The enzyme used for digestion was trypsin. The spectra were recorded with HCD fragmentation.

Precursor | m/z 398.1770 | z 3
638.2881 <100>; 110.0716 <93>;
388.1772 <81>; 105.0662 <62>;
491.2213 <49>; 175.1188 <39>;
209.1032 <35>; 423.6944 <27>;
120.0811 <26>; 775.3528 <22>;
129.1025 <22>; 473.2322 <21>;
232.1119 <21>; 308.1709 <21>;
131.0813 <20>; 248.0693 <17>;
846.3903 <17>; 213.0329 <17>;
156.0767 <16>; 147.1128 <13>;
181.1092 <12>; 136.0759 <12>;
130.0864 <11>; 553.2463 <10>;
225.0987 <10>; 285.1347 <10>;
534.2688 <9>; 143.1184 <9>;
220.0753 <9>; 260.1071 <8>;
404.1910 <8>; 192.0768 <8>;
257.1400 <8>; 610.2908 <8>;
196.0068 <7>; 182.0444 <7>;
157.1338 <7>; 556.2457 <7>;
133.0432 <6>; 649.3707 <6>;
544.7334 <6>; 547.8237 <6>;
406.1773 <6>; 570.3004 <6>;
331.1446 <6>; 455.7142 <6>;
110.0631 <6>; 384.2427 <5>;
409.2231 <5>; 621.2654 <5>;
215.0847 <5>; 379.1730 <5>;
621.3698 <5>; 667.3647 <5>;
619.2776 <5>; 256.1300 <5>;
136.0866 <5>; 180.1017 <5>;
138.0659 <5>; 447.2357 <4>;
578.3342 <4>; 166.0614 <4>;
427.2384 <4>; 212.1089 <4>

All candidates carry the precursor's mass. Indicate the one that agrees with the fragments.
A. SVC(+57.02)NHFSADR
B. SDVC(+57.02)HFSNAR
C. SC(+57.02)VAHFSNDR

C, that is, SC(+57.02)VAHFSNDR.

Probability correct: 0.99
Peak annotations: 175.1188 y1, 404.1910 y3, 491.2213 y4, 638.2881 y5, 775.3528 y6, 388.1772 y6^2+, 846.3903 y7, 423.6944 y7^2+, 473.2322 y8^2+, 553.2463 y9^2+, 248.0693 b2, 621.2654 y5-NH3, 379.1730 y6-H2O^2+, 544.7334 y9-NH3^2+, 220.0753 a2, 181.1092 AH-CO internal, 209.1032 AH internal, 232.1119 C(+57.02)V-CO internal, 257.1400 HF-CO internal, 260.1071 C(+57.02)V internal, 285.1347 HF internal, 308.1709 VAH internal, 331.1446 C(+57.02)VA internal, 110.0716 immonium H, 120.0811 immonium F, 133.0432 immonium C(cam)